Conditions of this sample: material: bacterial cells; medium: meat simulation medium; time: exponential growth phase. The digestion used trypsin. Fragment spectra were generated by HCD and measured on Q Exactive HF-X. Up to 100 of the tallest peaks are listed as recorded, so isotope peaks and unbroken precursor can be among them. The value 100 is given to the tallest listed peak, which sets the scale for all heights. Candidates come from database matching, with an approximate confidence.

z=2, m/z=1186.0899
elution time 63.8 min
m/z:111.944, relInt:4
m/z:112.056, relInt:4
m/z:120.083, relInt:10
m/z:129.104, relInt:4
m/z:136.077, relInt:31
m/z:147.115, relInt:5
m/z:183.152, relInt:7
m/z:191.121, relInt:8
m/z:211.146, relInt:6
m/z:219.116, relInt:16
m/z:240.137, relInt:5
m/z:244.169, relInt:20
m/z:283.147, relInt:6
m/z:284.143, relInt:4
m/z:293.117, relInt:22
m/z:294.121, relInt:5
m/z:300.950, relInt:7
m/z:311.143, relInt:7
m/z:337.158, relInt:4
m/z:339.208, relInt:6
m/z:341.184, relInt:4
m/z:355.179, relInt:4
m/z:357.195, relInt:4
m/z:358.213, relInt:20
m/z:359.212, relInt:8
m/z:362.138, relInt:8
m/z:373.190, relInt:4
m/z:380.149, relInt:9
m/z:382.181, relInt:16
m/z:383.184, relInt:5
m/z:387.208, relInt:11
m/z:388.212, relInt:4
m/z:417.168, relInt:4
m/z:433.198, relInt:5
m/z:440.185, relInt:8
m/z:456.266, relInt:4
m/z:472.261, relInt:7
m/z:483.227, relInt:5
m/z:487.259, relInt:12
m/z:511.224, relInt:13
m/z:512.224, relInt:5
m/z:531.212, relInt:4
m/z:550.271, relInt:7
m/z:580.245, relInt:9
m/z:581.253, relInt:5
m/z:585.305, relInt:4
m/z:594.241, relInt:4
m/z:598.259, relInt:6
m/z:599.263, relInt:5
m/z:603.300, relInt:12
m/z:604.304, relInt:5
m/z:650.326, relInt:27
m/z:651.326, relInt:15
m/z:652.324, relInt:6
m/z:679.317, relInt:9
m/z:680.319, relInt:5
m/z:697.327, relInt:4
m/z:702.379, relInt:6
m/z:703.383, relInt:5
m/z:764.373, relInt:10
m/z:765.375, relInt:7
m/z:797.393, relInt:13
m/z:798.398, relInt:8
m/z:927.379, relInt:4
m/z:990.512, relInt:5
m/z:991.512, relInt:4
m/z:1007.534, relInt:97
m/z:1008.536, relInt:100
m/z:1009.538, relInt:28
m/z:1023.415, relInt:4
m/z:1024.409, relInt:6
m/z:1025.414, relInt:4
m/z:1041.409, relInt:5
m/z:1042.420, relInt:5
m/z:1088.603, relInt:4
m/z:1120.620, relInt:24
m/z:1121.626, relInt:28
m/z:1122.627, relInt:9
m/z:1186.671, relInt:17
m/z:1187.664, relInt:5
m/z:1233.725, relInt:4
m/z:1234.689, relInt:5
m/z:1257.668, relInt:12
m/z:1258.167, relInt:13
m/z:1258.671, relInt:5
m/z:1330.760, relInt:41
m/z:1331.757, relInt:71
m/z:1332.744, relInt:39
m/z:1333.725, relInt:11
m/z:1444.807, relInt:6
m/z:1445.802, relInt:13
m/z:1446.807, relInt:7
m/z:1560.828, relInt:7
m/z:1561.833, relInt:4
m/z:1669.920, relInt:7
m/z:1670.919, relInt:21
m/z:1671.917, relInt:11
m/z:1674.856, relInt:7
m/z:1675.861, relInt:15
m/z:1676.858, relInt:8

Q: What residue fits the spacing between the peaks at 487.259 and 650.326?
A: Delta = 163.067; match: tyrosine (Y) (residue mass 163.063).

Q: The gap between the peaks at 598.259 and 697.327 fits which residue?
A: The residue mass of valine (V) is 99.068, which matches the gap of 99.068.

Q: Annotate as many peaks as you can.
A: 147.12 y1 +K, 244.17 y2 +P, 358.21 y3 +N, 487.26 y4 +E, 650.33 y5 +Y, 797.39 y6 +F, 1007.53 y8 +PL, 1120.62 y9 +L, 1330.76 y11 +PI, 1444.81 y12 +N, 1674.86 y14 +DD, 219.12 b2 +AF, 382.18 b3 +Y, 511.22 b4 +E, 598.26 b5 +S, 697.33 b6 +V, 927.38 b8 +DD, 129.10 y1-H2O, 341.18 y3-NH3, 990.51 y8-NH3, 580.25 b5-H2O, 679.32 b6-H2O, 1023.42 b9-H2O, 1024.41 b9-NH3, 191.12 a2, 483.23 a4, 183.15 int(PI-CO), 211.15 int(PI), 283.15 int(FY-CO), 293.12 int(YE), 311.14 int(FY), 362.14 int(YES-H2O), 380.15 int(YES), 417.17 int(SVDD), 440.19 int(FYE), 764.37 int(PLFYEN), 120.08 Imm-F, 136.08 Imm-Y, 294.12 int(YE) 13C, 383.18 b3 13C, 512.22 b4 13C, 581.25 b5-H2O 13C, 599.26 b5 13C, 651.33 y5 13C, 652.32 y5 13C2, 680.32 b6-H2O 13C, 765.38 int(PLFYEN) 13C, 798.40 y6 13C, 991.51 y8-NH3 13C, 1008.54 y8 13C, 1009.54 y8 13C2, 1025.41 b9-NH3 13C, 1121.63 y9 13C, 1122.63 y9 13C2

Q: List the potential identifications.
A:
  AFYESVDDNPILPLFYENPK (99%)

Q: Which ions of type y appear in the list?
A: y1, y2, y3, y4, y5, y6, y8, y9, y11, y12 and y14.

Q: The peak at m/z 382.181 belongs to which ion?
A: The signal at m/z 382.181 corresponds to b3, namely the first 3 residues (AFY), charge 1+.